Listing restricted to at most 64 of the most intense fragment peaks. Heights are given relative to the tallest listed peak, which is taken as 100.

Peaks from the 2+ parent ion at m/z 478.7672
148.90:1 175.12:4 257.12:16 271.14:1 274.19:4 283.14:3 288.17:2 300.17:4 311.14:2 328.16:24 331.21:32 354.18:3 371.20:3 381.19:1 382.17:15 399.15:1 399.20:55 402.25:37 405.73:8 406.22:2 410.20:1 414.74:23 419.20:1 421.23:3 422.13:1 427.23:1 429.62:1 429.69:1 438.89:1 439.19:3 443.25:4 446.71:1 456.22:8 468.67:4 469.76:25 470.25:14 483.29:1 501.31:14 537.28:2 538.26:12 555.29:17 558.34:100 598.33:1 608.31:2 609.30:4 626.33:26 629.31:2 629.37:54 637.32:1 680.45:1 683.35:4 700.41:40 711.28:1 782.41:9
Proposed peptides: {"AGQAAGVAGVR": "99%"}
Chemical formula: C39H69N15O13; Monoisotopic mass: 955.5199 Da; Precursor error: -0.1 ppm; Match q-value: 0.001; Precursor neutral mass: 955.520 Da; Order not fixed by the main ion series: none
What each peak is:
mz,ion
175.12,y1
274.19,y2
331.21,y3
402.25,y4
501.31,y5
558.34,y6
629.37,y7
700.41,y8
414.74,y9 2+
443.25,y10 2+
257.12,b3
328.16,b4
399.20,b5
456.22,b6
555.29,b7
626.33,b8
683.35,b9
782.41,b10
406.22,y9-NH3 2+
311.14,b4-NH3
381.19,b5-H2O
382.17,b5-NH3
439.19,b6-NH3
537.28,b7-H2O
538.26,b7-NH3
608.31,b8-H2O
609.30,b8-NH3
300.17,a4
371.20,a5
598.33,a8
469.76,precursor-H2O 2+
470.25,precursor-NH3 2+
271.14,int. QAA

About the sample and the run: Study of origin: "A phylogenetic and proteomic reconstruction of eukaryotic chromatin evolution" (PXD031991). Comparative proteomics of histones and chromatin proteins across eukaryotes and archaea, to map histone post-translational modifications and reconstruct chromatin evolution. Histones were acid-extracted from diverse species and analysed by LC-MS/MS; this deposit holds a single run from Acanthamoeba castellanii. Experimental condition: organism: Acanthamoeba castellanii; extract: acid-extracted histones. Proteolytic enzyme: trypsin. Note that the data were acquired on Orbitrap Fusion Lumos with CID fragmentation.